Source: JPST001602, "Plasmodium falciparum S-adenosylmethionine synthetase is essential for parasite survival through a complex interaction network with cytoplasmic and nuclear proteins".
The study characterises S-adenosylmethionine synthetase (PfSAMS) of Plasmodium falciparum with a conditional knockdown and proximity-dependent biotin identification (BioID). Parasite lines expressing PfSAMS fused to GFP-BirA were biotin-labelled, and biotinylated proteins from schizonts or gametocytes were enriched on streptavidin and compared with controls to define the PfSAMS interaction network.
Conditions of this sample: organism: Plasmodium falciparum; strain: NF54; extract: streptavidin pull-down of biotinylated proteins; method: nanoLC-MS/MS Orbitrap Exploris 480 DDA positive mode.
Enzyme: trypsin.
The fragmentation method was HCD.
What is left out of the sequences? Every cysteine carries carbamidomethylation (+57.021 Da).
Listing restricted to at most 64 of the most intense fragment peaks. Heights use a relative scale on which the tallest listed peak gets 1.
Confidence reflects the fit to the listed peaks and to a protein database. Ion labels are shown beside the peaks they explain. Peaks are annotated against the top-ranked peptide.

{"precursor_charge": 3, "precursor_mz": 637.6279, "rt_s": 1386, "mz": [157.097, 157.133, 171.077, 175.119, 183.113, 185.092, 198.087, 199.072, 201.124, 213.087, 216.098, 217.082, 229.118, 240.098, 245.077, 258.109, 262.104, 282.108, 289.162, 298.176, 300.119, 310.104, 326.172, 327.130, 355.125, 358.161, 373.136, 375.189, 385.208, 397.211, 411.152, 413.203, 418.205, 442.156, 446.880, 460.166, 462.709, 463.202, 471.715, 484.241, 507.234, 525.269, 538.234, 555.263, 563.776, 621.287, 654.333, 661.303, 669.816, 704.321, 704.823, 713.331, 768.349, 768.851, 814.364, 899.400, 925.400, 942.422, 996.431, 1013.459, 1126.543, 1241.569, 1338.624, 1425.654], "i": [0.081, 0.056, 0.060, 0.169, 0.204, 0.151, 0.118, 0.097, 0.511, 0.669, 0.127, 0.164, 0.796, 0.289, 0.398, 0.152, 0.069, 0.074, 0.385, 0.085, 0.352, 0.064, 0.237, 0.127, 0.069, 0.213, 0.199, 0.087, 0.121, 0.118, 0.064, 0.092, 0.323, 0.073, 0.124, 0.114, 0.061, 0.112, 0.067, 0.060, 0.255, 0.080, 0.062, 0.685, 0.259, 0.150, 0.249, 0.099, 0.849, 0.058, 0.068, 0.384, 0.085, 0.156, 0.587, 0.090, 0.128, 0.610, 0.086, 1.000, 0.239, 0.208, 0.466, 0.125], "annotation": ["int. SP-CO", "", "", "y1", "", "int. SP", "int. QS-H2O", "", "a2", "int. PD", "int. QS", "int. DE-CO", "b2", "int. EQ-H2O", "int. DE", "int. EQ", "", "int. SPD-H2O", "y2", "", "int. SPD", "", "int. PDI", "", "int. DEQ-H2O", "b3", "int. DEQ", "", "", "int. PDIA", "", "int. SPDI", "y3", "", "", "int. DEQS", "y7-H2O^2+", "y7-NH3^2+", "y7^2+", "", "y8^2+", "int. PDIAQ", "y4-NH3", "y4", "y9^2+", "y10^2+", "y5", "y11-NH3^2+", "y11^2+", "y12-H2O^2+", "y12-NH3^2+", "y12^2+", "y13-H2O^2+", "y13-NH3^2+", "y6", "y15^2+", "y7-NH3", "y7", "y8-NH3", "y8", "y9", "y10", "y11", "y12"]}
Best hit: IDEQSPDIAQCVHENR (prob. 99%)
Mods: only the fixed ones
Formula: C77H123N25O30S
Calculated monoisotopic mass: 1909.8588 Da
Mass error: +1.6 ppm
Matched intensity: 91%
Precursor neutral mass: 1909.862 Da
Peptide ends: one end was not made by the enzyme
Residues whose order the peaks leave open: none